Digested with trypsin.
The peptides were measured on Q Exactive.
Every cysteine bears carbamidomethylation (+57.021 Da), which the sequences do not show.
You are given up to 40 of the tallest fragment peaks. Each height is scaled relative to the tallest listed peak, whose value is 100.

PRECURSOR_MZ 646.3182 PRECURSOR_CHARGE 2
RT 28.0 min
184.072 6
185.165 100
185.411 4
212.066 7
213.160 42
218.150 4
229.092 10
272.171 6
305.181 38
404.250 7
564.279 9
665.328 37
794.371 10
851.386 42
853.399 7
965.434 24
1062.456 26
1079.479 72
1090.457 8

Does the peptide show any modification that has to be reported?
Nope.

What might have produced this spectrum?
VINNGETCVSAK
Confidence in the match: 0.99
Next best: nothing close

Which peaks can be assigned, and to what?
- 185.17: a(2)
- 213.16: b(2)
- 218.15: y(2)
- 229.09: NN internal
- 305.18: y(3)
- 404.25: y(4)
- 564.28: y(5)
- 665.33: y(6)
- 794.37: y(7)
- 851.39: y(8)
- 965.43: y(9)
- 1062.46: y(10)-NH3
- 1079.48: y(10)